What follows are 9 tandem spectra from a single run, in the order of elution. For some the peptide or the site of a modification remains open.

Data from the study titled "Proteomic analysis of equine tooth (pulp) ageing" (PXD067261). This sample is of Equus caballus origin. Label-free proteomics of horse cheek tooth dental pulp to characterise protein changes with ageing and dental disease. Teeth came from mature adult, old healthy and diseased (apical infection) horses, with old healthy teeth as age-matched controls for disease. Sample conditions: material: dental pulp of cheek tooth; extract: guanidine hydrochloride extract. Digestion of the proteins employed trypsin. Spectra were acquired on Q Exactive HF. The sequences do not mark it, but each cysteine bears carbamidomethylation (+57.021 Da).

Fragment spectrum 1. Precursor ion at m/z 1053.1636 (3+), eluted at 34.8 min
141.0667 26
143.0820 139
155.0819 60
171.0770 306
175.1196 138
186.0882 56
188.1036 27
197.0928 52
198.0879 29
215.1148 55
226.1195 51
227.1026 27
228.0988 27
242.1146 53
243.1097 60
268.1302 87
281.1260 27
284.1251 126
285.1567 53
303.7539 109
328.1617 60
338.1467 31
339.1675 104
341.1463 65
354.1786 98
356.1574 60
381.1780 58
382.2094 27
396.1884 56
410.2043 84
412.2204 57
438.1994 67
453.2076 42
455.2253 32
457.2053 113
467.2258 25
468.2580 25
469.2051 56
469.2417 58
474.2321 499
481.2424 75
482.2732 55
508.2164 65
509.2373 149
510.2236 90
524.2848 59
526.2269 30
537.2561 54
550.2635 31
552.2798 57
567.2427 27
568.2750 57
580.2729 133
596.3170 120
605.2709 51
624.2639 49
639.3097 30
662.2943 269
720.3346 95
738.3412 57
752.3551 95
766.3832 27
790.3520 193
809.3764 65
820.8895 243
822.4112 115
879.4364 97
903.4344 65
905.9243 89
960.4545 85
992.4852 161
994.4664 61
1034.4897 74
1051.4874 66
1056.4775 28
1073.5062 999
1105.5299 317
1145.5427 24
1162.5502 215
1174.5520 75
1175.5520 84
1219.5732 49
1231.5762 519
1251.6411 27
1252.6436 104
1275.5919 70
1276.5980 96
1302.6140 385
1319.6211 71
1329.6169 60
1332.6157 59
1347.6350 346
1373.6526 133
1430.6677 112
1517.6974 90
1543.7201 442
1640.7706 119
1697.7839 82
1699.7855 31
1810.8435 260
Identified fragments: 175.12 -> y1 +R; 474.23 -> y4 +P[Oxidation]GE; 605.27 -> y5 +M; 662.29 -> y6 +G; 790.35 -> y7 +Q; 903.43 -> y8 +L; 960.45 -> y9 +G; 1073.51 -> y10 +P[Oxidation]; 537.26 -> y10^2; 1174.55 -> y11 +T; 1231.58 -> y12 +G; 1302.61 -> y13 +A; 1373.65 -> y14 +A; 1430.67 -> y15 +G; 1543.72 -> y16 +P[Oxidation]; 1640.77 -> y17 +P; 820.89 -> y17^2; 1697.78 -> y18 +G; 1810.84 -> y19 +P[Oxidation]; 905.92 -> y19^2; 186.09 -> b3 +GGA; 243.11 -> b4 +G; 356.16 -> b5 +P[Oxidation]; 469.21 -> b6 +P[Oxidation]; 526.23 -> b7 +G; 994.47 -> b12; 1051.49 -> b13 +G; 1219.57 -> b15 +PA; 1276.60 -> b16 +G; 1347.64 -> b17 +A; 1517.70 -> b19 +P[Oxidation]G; 457.21 -> y4-NH3; 1056.48 -> y10-NH3; 338.15 -> b5-H2O; 508.22 -> b7-H2O; 1329.62 -> b17-H2O; 1175.55 -> b29-H2O^2; 215.11 -> a4; 328.16 -> a5; 143.08 -> internal-AA; 155.08 -> internal-GP; 171.08 -> internal-GP[Oxidation]; 226.12 -> internal-GPA; 227.10 -> internal-P[Oxidation]P[Oxidation]; 242.11 -> internal-AGP[Oxidation]; 268.13 -> internal-P[Oxidation]GP; 284.13 -> internal-GP[Oxidation]P[Oxidation]; 339.17 -> internal-AP[Oxidation]GP; 341.15 -> internal-GP[Oxidation]P[Oxidation]G; 381.18 -> internal-P[Oxidation]P[Oxidation]GP; 410.20 -> internal-PAGAP[Oxidation]; 412.22 -> internal-P[Oxidation]GLQ; 438.20 -> internal-P[Oxidation]GPP[Oxidation]G; 467.23 -> internal-PAGAP[Oxidation]G; 469.24 -> internal-PEGGK; 509.24 -> internal-P[Oxidation]GPP[Oxidation]GA; 510.22 -> internal-P[Oxidation]P[Oxidation]GPE; 567.24 -> internal-P[Oxidation]P[Oxidation]GPEG
Peptide call: GGAGP[Oxidation]P[Oxidation]GPEGGKGPAGAP[Oxidation]GPP[Oxidation]GAAGTP[Oxidation]GLQGMP[Oxidation]GER
Conf.: 0.75
Precursor neutral mass: 3156.469 Da

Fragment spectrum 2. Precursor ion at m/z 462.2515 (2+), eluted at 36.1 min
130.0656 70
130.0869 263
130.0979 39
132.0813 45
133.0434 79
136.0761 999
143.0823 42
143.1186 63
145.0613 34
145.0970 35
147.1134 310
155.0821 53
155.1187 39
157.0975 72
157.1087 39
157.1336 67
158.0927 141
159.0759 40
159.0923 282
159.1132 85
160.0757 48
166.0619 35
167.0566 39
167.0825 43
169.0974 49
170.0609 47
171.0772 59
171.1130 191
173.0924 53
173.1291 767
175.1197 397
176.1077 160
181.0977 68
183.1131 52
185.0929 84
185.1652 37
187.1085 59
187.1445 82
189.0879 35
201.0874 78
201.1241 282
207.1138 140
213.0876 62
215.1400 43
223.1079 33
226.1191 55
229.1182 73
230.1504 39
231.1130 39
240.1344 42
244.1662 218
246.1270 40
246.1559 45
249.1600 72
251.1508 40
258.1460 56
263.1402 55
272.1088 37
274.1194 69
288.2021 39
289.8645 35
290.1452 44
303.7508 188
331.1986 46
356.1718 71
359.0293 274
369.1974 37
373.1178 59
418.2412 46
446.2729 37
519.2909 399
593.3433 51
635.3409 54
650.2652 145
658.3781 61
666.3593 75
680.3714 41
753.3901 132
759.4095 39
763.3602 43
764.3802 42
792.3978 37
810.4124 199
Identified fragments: 175.12 -> y1 +R; 246.16 -> y2 +A; 446.27 -> y4 +SL; 666.36 -> y6 +YG; 753.39 -> y7 +S; 810.41 -> y8 +G; 171.11 -> b2 +LG; 258.15 -> b3 +S; 157.11 -> y1-H2O; 158.09 -> y1-NH3; 792.40 -> y8-H2O; 240.13 -> b3-H2O; 143.12 -> a2; 230.15 -> a3; 136.08 -> immonium Y
Peptide call: LGSYGSLAR
Conf.: 0.99
Share of listed intensity explained: 28%
Precursor neutral mass: 922.488 Da

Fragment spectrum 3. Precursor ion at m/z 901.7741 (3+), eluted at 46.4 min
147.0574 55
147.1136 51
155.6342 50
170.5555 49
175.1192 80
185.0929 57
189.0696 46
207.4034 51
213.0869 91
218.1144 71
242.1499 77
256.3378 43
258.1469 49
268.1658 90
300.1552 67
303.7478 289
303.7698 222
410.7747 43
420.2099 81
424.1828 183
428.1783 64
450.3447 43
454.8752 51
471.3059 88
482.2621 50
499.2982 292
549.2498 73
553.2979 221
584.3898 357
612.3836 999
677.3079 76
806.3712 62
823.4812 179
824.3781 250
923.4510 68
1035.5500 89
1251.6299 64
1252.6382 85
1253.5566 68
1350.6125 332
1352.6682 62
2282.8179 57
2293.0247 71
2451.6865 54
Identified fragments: 147.11 -> y1 +K; 420.21 -> y4 +SGE; 549.25 -> y5 +E; 677.31 -> y6 +Q; 824.38 -> y7 +F; 923.45 -> y8 +V; 1253.56 -> y11 +SNE; 1350.61 -> y12 +P; 499.30 -> b5; 612.38 -> b6 +L; 823.48 -> b9 +PGG; 1035.55 -> b11 +PD; 1251.63 -> b13 +SE; 1352.67 -> b14 +T; 258.15 -> y2-H2O; 806.37 -> y7-H2O; 471.31 -> a5; 584.39 -> a6; 185.09 -> internal-PS; 213.09 -> internal-PD; 268.17 -> internal-LPG; 424.18 -> internal-PGGPD; 428.18 -> internal-PSNE; 1252.64 -> b13 iso1
Peptide call: RASAILPGGPDSETPSNEVFQESGEK as its M+1 isotope
Conf.: 0.99
Share of listed intensity explained: 69%
Precursor neutral mass: 2702.300 Da (M+1 peak)

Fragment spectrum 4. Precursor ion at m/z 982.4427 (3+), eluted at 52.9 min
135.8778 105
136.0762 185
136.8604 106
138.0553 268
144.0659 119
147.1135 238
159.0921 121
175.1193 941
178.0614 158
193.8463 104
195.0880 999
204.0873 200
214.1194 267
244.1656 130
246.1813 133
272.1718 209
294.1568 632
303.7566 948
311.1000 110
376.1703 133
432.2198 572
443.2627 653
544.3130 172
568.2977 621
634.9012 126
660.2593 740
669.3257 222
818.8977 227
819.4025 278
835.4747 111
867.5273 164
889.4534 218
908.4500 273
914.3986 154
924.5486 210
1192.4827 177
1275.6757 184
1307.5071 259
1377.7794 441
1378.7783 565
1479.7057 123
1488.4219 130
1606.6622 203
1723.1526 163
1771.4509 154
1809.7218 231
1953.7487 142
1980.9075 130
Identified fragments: 175.12 -> y1 +R; 432.22 -> y4 +AGE; 908.45 -> y8; 568.30 -> y10^2 +AR; 669.33 -> y12^2 +SD; 818.90 -> y15^2 +LAD; 1980.91 -> y18 +NDD; 660.26 -> b6; 1192.48 -> b11; 1307.51 -> b12 +D; 1606.66 -> b15 +LAD; 819.40 -> y7-H2O; 136.08 -> immonium Y
Peptide call: GDRSEDFGVNDDLADSDARALYEAGER as its M+2 isotope
Conf.: 0.90
Share of listed intensity explained: 35%
Precursor neutral mass: 2944.306 Da (M+2 peak)

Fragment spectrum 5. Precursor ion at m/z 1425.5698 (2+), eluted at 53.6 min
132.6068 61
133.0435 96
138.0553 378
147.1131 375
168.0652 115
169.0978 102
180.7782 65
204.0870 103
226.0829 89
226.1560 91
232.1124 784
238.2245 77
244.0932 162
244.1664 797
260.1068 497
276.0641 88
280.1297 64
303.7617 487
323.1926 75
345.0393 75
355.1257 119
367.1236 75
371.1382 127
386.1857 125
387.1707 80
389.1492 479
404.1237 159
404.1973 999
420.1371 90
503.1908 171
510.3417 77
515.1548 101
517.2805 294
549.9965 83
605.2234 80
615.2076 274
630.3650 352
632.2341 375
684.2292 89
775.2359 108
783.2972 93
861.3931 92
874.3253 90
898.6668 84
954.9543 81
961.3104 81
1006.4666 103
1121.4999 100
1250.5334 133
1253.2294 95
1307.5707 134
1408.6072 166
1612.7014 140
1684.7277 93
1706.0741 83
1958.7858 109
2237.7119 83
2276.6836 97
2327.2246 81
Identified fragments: 147.11 -> y1 +K; 244.17 -> y2 +P; 404.20 -> y3 +C; 517.28 -> y4 +I; 630.37 -> y5 +L; 1006.47 -> y8 +CSE; 1121.50 -> y9 +D; 1250.53 -> y10 +E; 1307.57 -> y11 +G; 1408.61 -> y12 +T; 1612.70 -> y14 +GF; 1958.79 -> y17 +CDA; 260.11 -> b2 +CV; 389.15 -> b3 +E; 503.19 -> b4 +N; 632.23 -> b5 +E; 226.16 -> y2-H2O; 386.19 -> y3-H2O; 387.17 -> y3-NH3; 371.14 -> b3-H2O; 615.21 -> b5-NH3; 775.24 -> b6-NH3; 133.04 -> a1; 232.11 -> a2; 226.08 -> internal-EN-H2O; 244.09 -> internal-EN; 276.06 -> internal-CD; 404.12 -> internal-NEC; 420.14 -> internal-CVC
Peptide call: CVENECVCDAGFTGEDCSELICPK as its M+1 isotope
Conf.: 0.99
Share of listed intensity explained: 70%
Precursor neutral mass: 2849.125 Da (M+1 peak)

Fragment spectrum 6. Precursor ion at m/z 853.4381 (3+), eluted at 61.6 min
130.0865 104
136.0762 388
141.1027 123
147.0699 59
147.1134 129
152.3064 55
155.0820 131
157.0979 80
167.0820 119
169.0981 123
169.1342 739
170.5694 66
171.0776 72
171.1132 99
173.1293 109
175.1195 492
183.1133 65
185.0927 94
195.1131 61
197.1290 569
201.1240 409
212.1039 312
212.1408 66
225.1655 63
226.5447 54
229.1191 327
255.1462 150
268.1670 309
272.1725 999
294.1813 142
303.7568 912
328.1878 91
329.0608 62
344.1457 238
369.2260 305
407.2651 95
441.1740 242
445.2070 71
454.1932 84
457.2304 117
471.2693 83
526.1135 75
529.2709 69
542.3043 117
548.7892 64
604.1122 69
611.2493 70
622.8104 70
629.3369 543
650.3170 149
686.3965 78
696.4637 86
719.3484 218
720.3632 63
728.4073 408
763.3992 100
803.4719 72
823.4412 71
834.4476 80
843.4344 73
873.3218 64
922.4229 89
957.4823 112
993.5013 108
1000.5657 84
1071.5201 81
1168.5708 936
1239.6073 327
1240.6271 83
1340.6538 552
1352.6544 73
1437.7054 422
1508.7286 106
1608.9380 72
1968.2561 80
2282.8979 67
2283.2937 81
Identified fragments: 175.12 -> y1 +R; 272.17 -> y2 +P; 471.27 -> y4 +AQ; 542.30 -> y5 +A; 629.34 -> y6 +S; 728.41 -> y7 +V; 843.43 -> y8 +D; 957.48 -> y9 +N; 1071.52 -> y10 +N; 1168.57 -> y11 +P; 1239.61 -> y12 +A; 823.44 -> y16^2; 229.12 -> b2 +LD; 457.23 -> b4 +LD; 255.15 -> y2-NH3; 201.12 -> a2; 294.18 -> internal-PPV; 328.19 -> internal-LDV; 344.15 -> internal-DLD; 407.27 -> internal-PPVL; 441.17 -> internal-PNND; 454.19 -> internal-PDSGP
Peptide call: LDLDVPDSGPPVLAPNNDVSAAQPR as its M+1 isotope
Conf.: 0.98
Share of listed intensity explained: 42%
Precursor neutral mass: 2557.292 Da (M+1 peak)

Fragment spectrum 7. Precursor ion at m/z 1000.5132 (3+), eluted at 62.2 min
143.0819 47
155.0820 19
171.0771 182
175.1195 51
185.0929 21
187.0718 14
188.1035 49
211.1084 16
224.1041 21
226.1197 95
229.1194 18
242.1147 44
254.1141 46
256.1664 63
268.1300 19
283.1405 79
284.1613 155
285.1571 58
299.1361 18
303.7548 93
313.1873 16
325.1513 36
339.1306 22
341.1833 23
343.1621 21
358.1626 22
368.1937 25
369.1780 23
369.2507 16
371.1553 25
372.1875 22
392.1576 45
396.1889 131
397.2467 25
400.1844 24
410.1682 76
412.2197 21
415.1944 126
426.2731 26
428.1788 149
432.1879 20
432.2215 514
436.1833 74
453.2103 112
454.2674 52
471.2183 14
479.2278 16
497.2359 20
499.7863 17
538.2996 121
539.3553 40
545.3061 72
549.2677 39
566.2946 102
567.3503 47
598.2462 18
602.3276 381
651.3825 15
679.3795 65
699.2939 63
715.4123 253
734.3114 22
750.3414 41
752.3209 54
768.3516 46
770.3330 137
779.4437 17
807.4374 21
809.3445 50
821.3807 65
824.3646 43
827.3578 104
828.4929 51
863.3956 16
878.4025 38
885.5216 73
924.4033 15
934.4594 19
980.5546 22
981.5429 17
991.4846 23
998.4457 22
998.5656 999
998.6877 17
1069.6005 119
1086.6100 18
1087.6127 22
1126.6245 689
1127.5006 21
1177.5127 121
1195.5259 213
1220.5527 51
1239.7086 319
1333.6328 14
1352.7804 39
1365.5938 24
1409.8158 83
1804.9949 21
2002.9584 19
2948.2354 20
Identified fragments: 175.12 -> y1 +R; 432.22 -> y4 +P[Oxidation]GS; 545.31 -> y5 +L; 602.33 -> y6 +G; 715.41 -> y7 +L; 828.49 -> y8 +I; 885.52 -> y9 +G; 998.57 -> y10 +P[Oxidation]; 499.79 -> y10^2; 1069.60 -> y11 +A; 1126.62 -> y12 +G; 1239.71 -> y13 +L; 1409.82 -> y15 +GL; 1804.99 -> y19; 155.08 -> b2 +GP; 242.11 -> b3 +S; 299.14 -> b4 +G; 428.18 -> b5 +E; 598.25 -> b7 +P[Oxidation]G; 699.29 -> b8 +T; 770.33 -> b9 +A; 827.36 -> b10 +G; 924.40 -> b11 +P; 1195.53 -> b14 +P[Oxidation]GT; 1365.59 -> b16 +P[Oxidation]G; 415.19 -> y4-NH3; 980.55 -> y10-H2O; 981.54 -> y10-NH3; 224.10 -> b3-H2O; 410.17 -> b5-H2O; 752.32 -> b9-H2O; 809.34 -> b10-H2O; 1177.51 -> b14-H2O; 400.18 -> a5; 143.08 -> internal-P[Oxidation]G-CO; 171.08 -> internal-P[Oxidation]G; 185.09 -> internal-PS; 187.07 -> internal-GE; 211.11 -> internal-PP[Oxidation]; 226.12 -> internal-PQ; 268.13 -> internal-GPP[Oxidation]; 283.14 -> internal-GPQ; 284.16 -> internal-P[Oxidation]GI; 325.15 -> internal-GPP[Oxidation]G; 341.18 -> internal-GLP[Oxidation]G; 343.16 -> internal-P[Oxidation]GTA; 369.18 -> internal-PP[Oxidation]GT; 371.16 -> internal-PSGE; 396.19 -> internal-P[Oxidation]GPQ; 397.25 -> internal-P[Oxidation]GIL; 453.21 -> internal-P[Oxidation]GPQG; 454.27 -> internal-P[Oxidation]GILG; 497.24 -> internal-P[Oxidation]GTAGP; 566.29 -> internal-P[Oxidation]GPQGL; 567.35 -> internal-P[Oxidation]GILGL
Peptide call: GPSGEP[Oxidation]GTAGPP[Oxidation]GTP[Oxidation]GPQGLLGAP[Oxidation]GILGLP[Oxidation]GSR
Conf.: 0.70
Precursor neutral mass: 2998.518 Da

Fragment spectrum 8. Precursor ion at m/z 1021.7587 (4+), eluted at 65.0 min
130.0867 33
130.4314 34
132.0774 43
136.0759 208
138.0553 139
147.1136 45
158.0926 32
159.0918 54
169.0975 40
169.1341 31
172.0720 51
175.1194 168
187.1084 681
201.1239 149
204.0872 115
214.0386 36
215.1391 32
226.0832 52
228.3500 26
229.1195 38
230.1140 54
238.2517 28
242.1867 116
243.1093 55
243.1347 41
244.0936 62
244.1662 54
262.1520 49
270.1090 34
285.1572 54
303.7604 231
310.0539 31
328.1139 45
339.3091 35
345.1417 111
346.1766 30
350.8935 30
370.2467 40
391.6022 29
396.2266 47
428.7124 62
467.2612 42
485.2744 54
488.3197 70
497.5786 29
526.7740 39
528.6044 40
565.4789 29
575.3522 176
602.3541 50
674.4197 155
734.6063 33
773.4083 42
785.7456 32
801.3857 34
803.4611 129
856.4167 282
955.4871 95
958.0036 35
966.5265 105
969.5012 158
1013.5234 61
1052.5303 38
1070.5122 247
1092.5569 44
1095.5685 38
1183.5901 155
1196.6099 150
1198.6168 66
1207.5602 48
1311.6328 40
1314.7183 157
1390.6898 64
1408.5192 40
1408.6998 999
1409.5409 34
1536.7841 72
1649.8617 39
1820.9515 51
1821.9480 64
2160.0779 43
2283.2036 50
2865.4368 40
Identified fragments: 175.12 -> y1 +R; 262.15 -> y2 +S; 488.32 -> y4 +LI; 575.35 -> y5 +S; 674.42 -> y6 +V; 803.46 -> y7 +E; 966.53 -> y8 +Y; 1095.57 -> y9 +E; 1196.61 -> y10 +T; 1311.63 -> y11 +D; 1408.70 -> y12 +P; 1536.78 -> y13 +K; 1649.86 -> y14 +L; 1820.95 -> y16 +GN; 1092.56 -> y19^2 +YSI; 955.49 -> b9; 1070.51 -> b10 +D; 1183.59 -> b11 +L; 158.09 -> y1-NH3; 1390.69 -> y12-H2O; 187.11 -> a2; 172.07 -> internal-GN; 201.12 -> internal-SI; 215.14 -> internal-TI; 229.12 -> internal-ID; 230.11 -> internal-TQ; 242.19 -> internal-LK; 243.11 -> internal-NQ; 244.09 -> internal-QD; 270.11 -> internal-PGD; 285.16 -> internal-IGN; 345.14 -> internal-TQD; 136.08 -> immonium Y; 1821.95 -> y16 iso1
Peptide call: DVPGDRTTIDLTQDENQYSIGNLKPDTEYEVSLISR as its M+2 isotope
Conf.: 0.95
Share of listed intensity explained: 62%
Precursor neutral mass: 4083.006 Da (M+2 peak)

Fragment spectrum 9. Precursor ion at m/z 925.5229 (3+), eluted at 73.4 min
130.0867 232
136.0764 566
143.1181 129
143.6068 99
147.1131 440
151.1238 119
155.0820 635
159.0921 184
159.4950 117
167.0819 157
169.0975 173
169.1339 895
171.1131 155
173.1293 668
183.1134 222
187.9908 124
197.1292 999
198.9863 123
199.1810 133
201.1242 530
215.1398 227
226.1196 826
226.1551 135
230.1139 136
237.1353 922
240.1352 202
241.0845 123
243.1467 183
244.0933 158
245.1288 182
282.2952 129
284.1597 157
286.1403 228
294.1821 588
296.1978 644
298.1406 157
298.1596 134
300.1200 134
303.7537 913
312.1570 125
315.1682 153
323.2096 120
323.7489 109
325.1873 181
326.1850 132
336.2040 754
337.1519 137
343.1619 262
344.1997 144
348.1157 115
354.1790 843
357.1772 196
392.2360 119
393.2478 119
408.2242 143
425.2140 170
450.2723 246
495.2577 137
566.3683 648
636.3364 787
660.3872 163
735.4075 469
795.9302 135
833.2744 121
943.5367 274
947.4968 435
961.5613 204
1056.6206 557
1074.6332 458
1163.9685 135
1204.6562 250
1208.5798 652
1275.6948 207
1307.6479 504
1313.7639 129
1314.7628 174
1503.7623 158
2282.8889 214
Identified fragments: 147.11 -> y1 +K; 294.18 -> y2 +F; 393.25 -> y3 +V; 197.13 -> y3^2; 450.27 -> y4 +G; 636.34 -> y6 +GE; 735.41 -> y7 +V; 1204.66 -> y12; 1275.69 -> y13 +A; 237.14 -> b2 +VH; 336.20 -> b3 +V; 660.39 -> b6 +PQV; 1074.63 -> b10; 130.09 -> y1-NH3; 943.54 -> b9-H2O; 1056.62 -> b10-H2O; 226.12 -> internal-PGA; 244.09 -> internal-GGE; 286.14 -> internal-VGE; 325.19 -> internal-VPQ; 343.16 -> internal-VGEG; 354.18 -> internal-PGAQ; 357.18 -> internal-GGEL; 425.21 -> internal-PGAQA
Peptide call: VHVPQVTLSLPGAQAAGGELLVGEGVFK as its M+1 isotope
Conf.: 0.90
Share of listed intensity explained: 43%
Precursor neutral mass: 2773.547 Da (M+1 peak)